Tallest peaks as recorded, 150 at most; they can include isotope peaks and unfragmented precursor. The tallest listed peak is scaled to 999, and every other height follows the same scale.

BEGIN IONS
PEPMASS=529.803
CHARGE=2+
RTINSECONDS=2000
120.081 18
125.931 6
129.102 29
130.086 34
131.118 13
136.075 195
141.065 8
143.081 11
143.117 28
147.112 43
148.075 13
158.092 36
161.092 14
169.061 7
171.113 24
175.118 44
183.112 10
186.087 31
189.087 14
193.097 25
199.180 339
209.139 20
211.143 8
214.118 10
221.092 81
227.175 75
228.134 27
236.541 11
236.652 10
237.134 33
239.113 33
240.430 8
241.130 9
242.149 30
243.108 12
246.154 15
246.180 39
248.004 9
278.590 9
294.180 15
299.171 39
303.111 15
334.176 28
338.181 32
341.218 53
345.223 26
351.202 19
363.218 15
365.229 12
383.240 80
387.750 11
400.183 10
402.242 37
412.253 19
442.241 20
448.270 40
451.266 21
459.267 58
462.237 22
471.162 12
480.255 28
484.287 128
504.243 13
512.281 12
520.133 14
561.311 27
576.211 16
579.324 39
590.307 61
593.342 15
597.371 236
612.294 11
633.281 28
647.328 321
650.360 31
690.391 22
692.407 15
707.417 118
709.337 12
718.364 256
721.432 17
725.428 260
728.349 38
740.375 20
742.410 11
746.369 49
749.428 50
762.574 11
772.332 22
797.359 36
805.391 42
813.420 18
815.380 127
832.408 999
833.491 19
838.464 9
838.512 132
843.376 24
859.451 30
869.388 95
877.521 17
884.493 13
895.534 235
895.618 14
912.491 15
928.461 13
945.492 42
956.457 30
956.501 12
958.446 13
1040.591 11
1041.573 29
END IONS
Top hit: YGIQLTHVK - firm, 99%
Mods: none
Theoretical neutral mass: 1057.5920 Da
Intensity explained: 33%
Cleavages seen: 8 of 8
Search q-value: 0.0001
Protein match: Coproporphyrin III ferrochelatase (cpfC, P64124)
Organism: Staphylococcus aureus
Stretches of unproven order: none
Peak labels: y(1)-H2O at 129.102, y(1)-NH3 at 130.086, Y immonium at 136.075, y(1) at 147.112, a(2) at 193.097, b(2) at 221.092, y(2) at 246.180, int GIQ at 299.171, b(3) at 334.176, int THV at 338.181, y(6)²⁺ at 363.218, y(3)-H2O at 365.229, y(3) at 383.240, y(8)²⁺ at 448.270, int LTHV at 451.266, b(4) at 462.237, int QLTH at 480.255, y(4) at 484.287, y(5) at 597.371, y(6)-H2O at 707.417, y(6) at 725.428, b(7) at 813.420, y(7) at 838.512, y(8)-H2O at 877.521, a(8) at 884.493, y(8) at 895.534, b(8) at 912.491
Likely also present: LINAGMNVAR (2+, m/z 529.79): y(1) at 175.118, b(2) at 227.175, y(2) at 246.154, b(3) at 341.218, y(3) at 345.223, b(4) at 412.253, y(4) at 459.267, y(5) at 590.307, y(6) at 647.328, y(7) at 718.364, y(8) at 832.408, y(9) at 945.492

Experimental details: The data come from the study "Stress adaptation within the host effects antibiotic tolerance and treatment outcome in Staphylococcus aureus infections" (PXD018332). Sample organism: Staphylococcus aureus. The sample: extract: insoluble protein fraction, trypsin digest. Enzymatic digestion was performed using trypsin. MS/MS acquired on Q Exactive.